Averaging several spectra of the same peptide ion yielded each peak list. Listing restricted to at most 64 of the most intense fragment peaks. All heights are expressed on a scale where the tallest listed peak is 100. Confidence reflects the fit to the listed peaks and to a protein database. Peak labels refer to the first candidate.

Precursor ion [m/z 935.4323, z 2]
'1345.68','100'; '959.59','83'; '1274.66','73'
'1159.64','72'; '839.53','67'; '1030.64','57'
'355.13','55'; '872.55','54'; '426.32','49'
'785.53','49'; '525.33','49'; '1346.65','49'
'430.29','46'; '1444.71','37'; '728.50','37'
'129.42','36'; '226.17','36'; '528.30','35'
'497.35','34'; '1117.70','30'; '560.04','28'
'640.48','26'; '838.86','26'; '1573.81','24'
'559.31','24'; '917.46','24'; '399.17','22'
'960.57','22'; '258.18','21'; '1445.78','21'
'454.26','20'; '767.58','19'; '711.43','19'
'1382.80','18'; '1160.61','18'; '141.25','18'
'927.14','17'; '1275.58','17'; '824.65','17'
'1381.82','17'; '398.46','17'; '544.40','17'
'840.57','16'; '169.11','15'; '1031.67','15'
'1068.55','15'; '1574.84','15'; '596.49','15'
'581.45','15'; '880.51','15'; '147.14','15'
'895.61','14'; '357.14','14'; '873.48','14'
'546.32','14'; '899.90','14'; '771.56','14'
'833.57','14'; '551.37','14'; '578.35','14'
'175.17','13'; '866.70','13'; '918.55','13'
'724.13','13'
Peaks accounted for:
141.25,a2
169.11,b2
175.17,y1
426.32,b4
430.29,y4
497.35,a5
525.33,b5
544.40,y5
578.35,b6-H2O
596.49,b6
711.43,b7
728.50,y7
785.53,y8
872.55,y9
873.48,y9 isotope
959.59,y10
960.57,y10 isotope
1030.64,y11
1031.67,y11 isotope
1068.55,b11-NH3
1159.64,y12
1160.61,y12 isotope
1274.66,y13
1275.58,y13 isotope
1345.68,y14
1346.65,y14 isotope
1444.71,y15
1445.78,y15 isotope
1573.81,y16
1574.84,y16 isotope
Sequence: APQEVADEASSGPSNPASR
Probability correct: 99%
PTMs: none
Elemental formula: C75H120N24O32
Matched intensity: 59%
Residues whose order the peaks leave open: A1-P2, P13-S14, P16-S18

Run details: Source species: Zea mays. MS/MS fragmentation: HCD. The fragment scans are low resolution (about ±0.5 m/z).